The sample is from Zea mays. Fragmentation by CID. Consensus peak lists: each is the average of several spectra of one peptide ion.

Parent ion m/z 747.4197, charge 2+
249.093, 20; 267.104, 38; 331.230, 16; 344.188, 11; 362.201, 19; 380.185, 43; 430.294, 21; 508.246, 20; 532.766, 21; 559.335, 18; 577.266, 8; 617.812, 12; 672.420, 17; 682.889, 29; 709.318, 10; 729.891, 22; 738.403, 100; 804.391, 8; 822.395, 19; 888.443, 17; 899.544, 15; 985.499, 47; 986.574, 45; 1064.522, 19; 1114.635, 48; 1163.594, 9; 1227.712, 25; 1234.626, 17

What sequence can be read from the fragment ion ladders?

The precursor sits at m/z 747.4197 with charge 2+, so the neutral mass is 1492.825 Da.

With water plus a proton (19.018) as the starting point, the y ladder from the C-terminus reads:
y? 331.230: +312.212 = a mass that would fit R + R
y? 430.294: +99.064 = V
y? 559.335: +129.041 = E
y? 672.420: +113.085 = L/I
y? 899.544: +227.124 = tentatively A + R, or L/I + N, or Q + V, order unknown
y? 986.574: +87.030 = S
y? 1114.635: +128.061 = Q
y? 1227.712: +113.077 = L/I
Remaining mass between the last y ion and MH+: 266.12 = tentatively E + H, order unknown

Starting from a proton (1.007), the b series reads from the N-terminus:
b2 267.104: +266.097 = tentatively E + H, order unknown
b3 380.185: +113.081 = L/I
b4 508.246: +128.061 = Q
b6 709.318: +201.072 = tentatively N + S, order unknown
b7 822.395: +113.077 = L/I
b9 1064.522: +242.127 = tentatively E + L/I, or K + N, order unknown
b10 1163.594: +99.072 = V
b11 1234.626: +71.032 = A
Last b ion to MH+ minus water: 241.20 = tentatively K + L/I, order unknown

Across the two ladders, b 709.318 to the complement of y 899.544: 114.02 = N

So far the sequence reads (266.097 Da)LQSNLLEVA(241.20 Da), with masses in place of the unread parts. Mass does not tell L from I, so L stands for either.

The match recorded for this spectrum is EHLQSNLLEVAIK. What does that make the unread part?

266.097 Da is EH, whose residues add up to 266.102.
241.20 Da is IK, whose residues add up to 241.179.
Calculated mass 1492.825 Da; observed 1492.825 Da.

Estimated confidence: 0.99
Marked peaks: 738.403 (parent-H2O²⁺) | 1114.635 (y10) | 986.574 (y9) | 380.185 (b3) | 267.104 (b2) | 682.889 (y12²⁺) | 1227.712 (y11) | 430.294 (y4) | 532.766 (b9²⁺) | 249.093 (b2-H2O) | 508.246 (b4) | 822.395 (b7) | 1064.522 (b9) | 559.335 (y5) | 1234.626 (b11) | 672.420 (y6) | 331.230 (y3) | 899.544 (y8) | 617.812 (b11²⁺) | 709.318 (b6) | 1163.594 (b10) | 804.391 (b7-H2O) | 577.266 (b5-H2O)